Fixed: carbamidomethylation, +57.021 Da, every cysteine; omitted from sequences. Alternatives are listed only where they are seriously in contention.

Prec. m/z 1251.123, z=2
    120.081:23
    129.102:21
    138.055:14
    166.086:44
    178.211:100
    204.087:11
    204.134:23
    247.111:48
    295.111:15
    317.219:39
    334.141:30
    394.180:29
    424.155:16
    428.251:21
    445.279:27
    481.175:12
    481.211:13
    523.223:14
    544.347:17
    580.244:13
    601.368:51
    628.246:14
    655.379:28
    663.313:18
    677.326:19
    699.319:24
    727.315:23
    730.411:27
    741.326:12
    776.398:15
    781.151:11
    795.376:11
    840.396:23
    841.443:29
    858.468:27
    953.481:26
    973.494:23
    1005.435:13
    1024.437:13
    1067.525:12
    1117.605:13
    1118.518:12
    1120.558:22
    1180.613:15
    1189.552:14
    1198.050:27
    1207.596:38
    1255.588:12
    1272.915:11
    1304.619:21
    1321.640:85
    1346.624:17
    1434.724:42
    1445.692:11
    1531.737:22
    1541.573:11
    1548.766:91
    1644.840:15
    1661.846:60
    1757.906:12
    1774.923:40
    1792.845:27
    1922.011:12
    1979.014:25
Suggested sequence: VM(+15.99)FEGFLLNINSFDQEGVQLGK [99%]
Formula: C113H173N27O35S; Monoisotopic mass: 2500.2308 Da; Matched intensity: 71%; Cleavages seen: 19 of 21
Assigned peaks: y2 (204.134), y3 (317.219), y4 (445.279), y5 (544.347), y6 (601.368), y7 (730.411), y8 (858.468), y9 (973.494), y10 (1120.558), y11 (1207.596), y12 (1321.640), y13 (1434.724), y14 (1548.766), y15 (1661.846), y16 (1774.923), y17 (1922.011), y18 (1979.014), b2 (247.111), b3 (394.180), b4 (523.223), b5 (580.244), b6 (727.315), b7 (840.396), b8 (953.481), b9 (1067.525), b10 (1180.613), y1-H2O (129.102), y4-NH3 (428.251), y8-NH3 (841.443), y12-NH3 (1304.619), y14-NH3 (1531.737), y16-NH3 (1757.906), b6-CH4SO (663.313), b7-CH4SO (776.398), a6 (699.319), internal M(+15.99)F (295.111), internal FEG (334.141), internal M(+15.99)FE (424.155), internal M(+15.99)FEG (481.175), internal FEGF (481.211), imm(F) (120.081)

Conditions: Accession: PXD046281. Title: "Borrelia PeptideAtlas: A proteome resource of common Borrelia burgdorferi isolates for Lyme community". Derived from Borreliella burgdorferi. Recorded for this sample: run type: fraction series; strain: B31-5A4; extract: total proteome, high pH reversed-phase fractionation; fraction: fraction 8.